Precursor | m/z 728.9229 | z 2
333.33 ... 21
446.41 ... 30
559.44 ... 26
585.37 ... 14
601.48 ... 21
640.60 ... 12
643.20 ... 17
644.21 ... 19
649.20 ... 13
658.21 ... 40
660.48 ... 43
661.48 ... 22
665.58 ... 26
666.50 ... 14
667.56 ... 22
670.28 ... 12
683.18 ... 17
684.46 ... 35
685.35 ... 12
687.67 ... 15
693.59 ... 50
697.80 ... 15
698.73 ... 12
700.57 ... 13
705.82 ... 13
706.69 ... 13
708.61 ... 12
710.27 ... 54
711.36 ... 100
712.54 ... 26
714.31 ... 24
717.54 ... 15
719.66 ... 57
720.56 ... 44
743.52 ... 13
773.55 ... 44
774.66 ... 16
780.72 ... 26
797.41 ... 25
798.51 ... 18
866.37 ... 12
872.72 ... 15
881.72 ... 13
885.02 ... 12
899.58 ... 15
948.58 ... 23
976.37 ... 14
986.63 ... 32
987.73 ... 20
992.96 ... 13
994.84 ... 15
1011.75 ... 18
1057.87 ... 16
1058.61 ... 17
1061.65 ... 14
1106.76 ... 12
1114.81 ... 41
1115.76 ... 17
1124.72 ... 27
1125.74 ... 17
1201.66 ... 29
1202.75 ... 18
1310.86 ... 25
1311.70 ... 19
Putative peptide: AALSGANVLTLIE[+57.0215]K
Assignment confidence: 90%
Modified residues: carbamidomethylation on E13
Precursor mass error: +1.1 ppm
Share of listed intensity explained: 51%
Backbone bonds with an ion: 12 of 13
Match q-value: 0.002
Precursor neutral mass: 1455.831 Da
Residues the ladder does not order: G5-A6
Peak assignments:
333.33,y2
446.41,y3
559.44,y4
585.37,b7
601.48,y11^2+
658.21,y12^2+
660.48,y5
661.48,y5 isotope
684.46,b8
685.35,b8 isotope
693.59,y13^2+
719.66,parent-H2O^2+
773.55,y6
774.66,y6 isotope
797.41,b9
872.72,y7
986.63,y8
987.73,y8 isotope
1011.75,b11
1106.76,b12-H2O
1114.81,y10
1115.76,y10 isotope
1124.72,b12
1125.74,b12 isotope
1201.66,y11
1202.75,y11 isotope
1310.86,b13
1311.70,b13 isotope

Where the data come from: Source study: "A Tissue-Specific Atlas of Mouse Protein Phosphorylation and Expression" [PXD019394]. The specimen is from Mus musculus. Sample conditions: run type: fraction series; material: brain; extract: whole proteome, in-gel tryptic digest; fraction: 1. Protease: trypsin. MS instrument: LTQ Orbitrap | fragmentation: CID. Fragment tolerance: 0.5 m/z.